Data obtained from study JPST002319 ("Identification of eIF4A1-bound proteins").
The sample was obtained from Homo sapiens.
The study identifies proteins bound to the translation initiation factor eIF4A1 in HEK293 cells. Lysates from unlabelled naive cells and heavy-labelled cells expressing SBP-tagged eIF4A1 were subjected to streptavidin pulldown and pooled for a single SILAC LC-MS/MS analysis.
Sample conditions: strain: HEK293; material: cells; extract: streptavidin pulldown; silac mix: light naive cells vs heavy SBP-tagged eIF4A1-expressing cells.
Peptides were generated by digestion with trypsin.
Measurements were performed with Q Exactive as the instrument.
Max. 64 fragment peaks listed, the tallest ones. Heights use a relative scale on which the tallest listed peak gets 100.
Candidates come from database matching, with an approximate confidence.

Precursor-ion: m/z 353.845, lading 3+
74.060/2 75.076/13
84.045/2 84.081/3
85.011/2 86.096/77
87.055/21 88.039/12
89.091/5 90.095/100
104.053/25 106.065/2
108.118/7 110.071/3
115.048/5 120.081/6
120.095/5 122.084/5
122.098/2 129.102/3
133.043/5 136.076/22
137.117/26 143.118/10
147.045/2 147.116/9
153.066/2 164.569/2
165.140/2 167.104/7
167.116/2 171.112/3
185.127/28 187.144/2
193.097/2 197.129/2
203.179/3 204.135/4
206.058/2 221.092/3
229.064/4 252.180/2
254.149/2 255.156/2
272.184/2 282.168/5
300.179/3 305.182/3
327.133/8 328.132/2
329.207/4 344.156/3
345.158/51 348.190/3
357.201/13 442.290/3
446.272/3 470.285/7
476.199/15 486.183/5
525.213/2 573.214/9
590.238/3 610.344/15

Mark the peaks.
Imm-L/I: 86.10
Imm-N: 87.06
Imm-M: 104.05
Imm-C(cam): 133.04
Imm-Y: 136.08
int(GL-CO): 143.12
y(2)-NH3++: 164.57
y(1)-H2O: 167.12
int(GL): 171.11
y(1): 185.13
int(YG-CO): 193.10
int(YG): 221.09
a(2): 272.18
b(2)-H2O: 282.17
b(2): 300.18
y(2)-NH3: 328.13
a(3): 329.21
y(2): 345.16
b(3): 357.20
a(4): 442.29
b(4): 470.29
y(3): 476.20
y(4)-NH3: 573.21
y(4): 590.24

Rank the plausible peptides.
K[Label:13C(6)15N(2)]YGLNMC[Carbamidomethyl]R[Label:13C(6)15N(4)] (prob. 99%)